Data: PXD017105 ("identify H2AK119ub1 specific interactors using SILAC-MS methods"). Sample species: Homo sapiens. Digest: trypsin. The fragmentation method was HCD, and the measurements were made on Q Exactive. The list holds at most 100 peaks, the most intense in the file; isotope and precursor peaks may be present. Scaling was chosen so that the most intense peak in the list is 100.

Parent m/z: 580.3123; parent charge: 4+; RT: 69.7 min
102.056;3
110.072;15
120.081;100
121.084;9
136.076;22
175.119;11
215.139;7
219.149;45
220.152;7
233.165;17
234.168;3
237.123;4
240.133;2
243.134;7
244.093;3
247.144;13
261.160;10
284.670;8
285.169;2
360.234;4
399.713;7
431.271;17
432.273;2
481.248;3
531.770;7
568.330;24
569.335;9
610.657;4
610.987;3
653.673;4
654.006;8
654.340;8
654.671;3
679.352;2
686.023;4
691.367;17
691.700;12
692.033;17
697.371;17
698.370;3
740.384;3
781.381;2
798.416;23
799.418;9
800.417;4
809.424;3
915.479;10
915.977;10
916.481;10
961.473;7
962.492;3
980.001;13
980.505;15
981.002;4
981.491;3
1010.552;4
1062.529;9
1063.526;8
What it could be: {"VFLENVIRDAVTYTEHAK[Carbamidomethyl]R": "70%"}
Ions assigned:
ion	m/z
imm(E)	102.056
imm(H)	110.072
imm(F)	120.081
imm(F) M+1	121.084
imm(Y)	136.076
y1	175.119
int. LE-28	215.139
a2	219.149
a2 M+1	220.152
int. FL-28	233.165
int. FL-28 M+1	234.168
int. LE	243.134
int. EN	244.093
b2	247.144
int. FL	261.160
y4(2+)	284.670
y4(2+) M+1	285.169
y6(2+)	399.713
y3	431.271
y3 M+1	432.273
y7(2+)	481.248
y8(2+)	531.770
y4	568.330
y4 M+1	569.335
y15(3+)	610.657
y15(3+) M+1	610.987
b17(3+)	653.673
b17(3+) M+1	654.006
b17(3+) M+2	654.340
b17(3+) M+3	654.671
y5-18	679.352
y17(3+)	691.367
y17(3+) M+1	691.700
y17(3+) M+2	692.033
y5	697.371
y5 M+1	698.370
y18(3+)	740.384
y6-17	781.381
y6	798.416
y6 M+1	799.418
y6 M+2	800.417
y15(2+)	915.479
y15(2+) M+1	915.977
y15(2+) M+2	916.481
y7	961.473
b17(2+)	980.001
b17(2+) M+1	980.505
b17(2+) M+2	981.002
y8	1062.529
y8 M+1	1063.526